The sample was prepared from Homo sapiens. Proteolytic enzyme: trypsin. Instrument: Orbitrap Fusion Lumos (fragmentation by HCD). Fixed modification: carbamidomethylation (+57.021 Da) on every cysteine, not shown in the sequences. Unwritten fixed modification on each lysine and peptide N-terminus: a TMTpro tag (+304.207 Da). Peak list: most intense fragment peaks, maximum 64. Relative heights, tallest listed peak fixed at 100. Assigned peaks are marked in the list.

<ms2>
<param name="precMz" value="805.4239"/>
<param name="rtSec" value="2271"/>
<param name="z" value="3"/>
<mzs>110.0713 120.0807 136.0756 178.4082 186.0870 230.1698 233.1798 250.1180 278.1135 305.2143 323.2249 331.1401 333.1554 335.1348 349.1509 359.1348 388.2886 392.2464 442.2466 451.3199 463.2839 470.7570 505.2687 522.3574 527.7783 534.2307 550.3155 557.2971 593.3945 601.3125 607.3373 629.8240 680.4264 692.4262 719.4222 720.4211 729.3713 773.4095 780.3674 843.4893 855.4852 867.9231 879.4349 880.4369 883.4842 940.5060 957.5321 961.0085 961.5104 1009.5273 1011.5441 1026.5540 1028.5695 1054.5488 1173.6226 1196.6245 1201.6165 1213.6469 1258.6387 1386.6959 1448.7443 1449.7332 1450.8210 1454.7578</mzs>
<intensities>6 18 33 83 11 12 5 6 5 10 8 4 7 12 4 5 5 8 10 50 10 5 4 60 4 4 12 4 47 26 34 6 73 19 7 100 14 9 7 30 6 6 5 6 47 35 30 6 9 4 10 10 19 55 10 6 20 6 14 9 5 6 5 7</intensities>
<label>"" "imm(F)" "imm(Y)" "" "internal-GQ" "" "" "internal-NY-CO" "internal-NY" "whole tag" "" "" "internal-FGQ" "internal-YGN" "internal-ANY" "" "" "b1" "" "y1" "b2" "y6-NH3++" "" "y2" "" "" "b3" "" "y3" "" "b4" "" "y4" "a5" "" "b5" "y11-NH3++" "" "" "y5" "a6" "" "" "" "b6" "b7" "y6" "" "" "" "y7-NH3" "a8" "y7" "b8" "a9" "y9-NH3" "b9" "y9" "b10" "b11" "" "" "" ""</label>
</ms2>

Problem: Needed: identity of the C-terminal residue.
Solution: K, lysine.

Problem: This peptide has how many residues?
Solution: Residues: 18.

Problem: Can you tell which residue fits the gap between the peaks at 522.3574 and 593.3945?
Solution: Spacing 71.0371 -> alanine (A), residue mass 71.0371.

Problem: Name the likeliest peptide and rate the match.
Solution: SASGIYGNFGQANYSAAK
Confidence: high, 99%

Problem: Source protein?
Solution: Peroxisomal multifunctional enzyme type 2 (HSD17B4, P51659), residues 151 to 168.

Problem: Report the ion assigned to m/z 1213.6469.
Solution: The peak at m/z 1213.6469 belongs to y9, i.e. the last 9 residues (GQANYSAAK), charge 1+.

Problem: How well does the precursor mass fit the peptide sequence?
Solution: Theory gives m/z 805.4247; the error is then -1.0 ppm.

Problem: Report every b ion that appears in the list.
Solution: b1, b2, b3, b4, b5, b6, b7, b8, b9, b10 and b11.